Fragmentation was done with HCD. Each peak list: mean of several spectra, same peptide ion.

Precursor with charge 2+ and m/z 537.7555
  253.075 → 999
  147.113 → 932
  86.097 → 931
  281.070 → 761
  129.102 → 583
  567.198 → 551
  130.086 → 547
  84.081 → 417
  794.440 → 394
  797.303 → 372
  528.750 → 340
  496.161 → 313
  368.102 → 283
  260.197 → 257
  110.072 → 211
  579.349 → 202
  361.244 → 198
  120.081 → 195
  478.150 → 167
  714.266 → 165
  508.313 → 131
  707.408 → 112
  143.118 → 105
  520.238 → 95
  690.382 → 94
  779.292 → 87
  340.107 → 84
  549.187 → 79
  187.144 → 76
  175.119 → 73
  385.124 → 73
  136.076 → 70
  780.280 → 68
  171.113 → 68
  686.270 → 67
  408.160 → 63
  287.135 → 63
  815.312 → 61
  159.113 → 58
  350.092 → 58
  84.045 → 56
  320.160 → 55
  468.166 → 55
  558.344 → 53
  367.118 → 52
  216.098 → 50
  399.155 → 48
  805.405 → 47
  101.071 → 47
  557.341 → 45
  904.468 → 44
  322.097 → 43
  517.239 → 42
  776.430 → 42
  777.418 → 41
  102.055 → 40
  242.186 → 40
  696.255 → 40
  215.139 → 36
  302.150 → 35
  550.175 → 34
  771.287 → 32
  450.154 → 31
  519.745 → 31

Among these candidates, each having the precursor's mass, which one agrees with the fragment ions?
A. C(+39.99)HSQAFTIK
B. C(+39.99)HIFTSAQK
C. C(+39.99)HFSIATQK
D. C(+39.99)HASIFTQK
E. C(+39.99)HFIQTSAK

A. Count the b and y ions that match: 14 for A, 3 for B, 3 for C, 3 for D and 3 for E.

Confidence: 99%
Fragment ions:
- Q-NH3 immonium, 84.05
- K-NH3 immonium, 84.08
- L/I immonium, 86.10
- Q immonium, 101.07
- H immonium, 110.07
- F immonium, 120.08
- y1-H2O, 129.10
- y1-NH3, 130.09
- y1, 147.11
- int TI-CO, 187.14
- int TI, 215.14
- int SQ, 216.10
- y2-H2O, 242.19
- a2, 253.08
- y2, 260.20
- b2, 281.07
- int SQA, 287.14
- int AFT-H2O, 302.15
- int AFT, 320.16
- a3, 340.11
- b3-H2O, 350.09
- y3, 361.24
- b3, 368.10
- b7-H2O^2, 399.16
- b7^2, 408.16
- a4, 468.17
- b4-H2O, 478.15
- b4, 496.16
- y4, 508.31
- prec-H2O^2, 528.75
- b5-H2O, 549.19
- b5-NH3, 550.18
- b5, 567.20
- y5, 579.35
- a6, 686.27
- y6-NH3, 690.38
- b6-H2O, 696.26
- y6, 707.41
- b6, 714.27
- y7-H2O, 776.43
- y7-NH3, 777.42
- y7, 794.44
- b7-H2O, 797.30
- b7, 815.31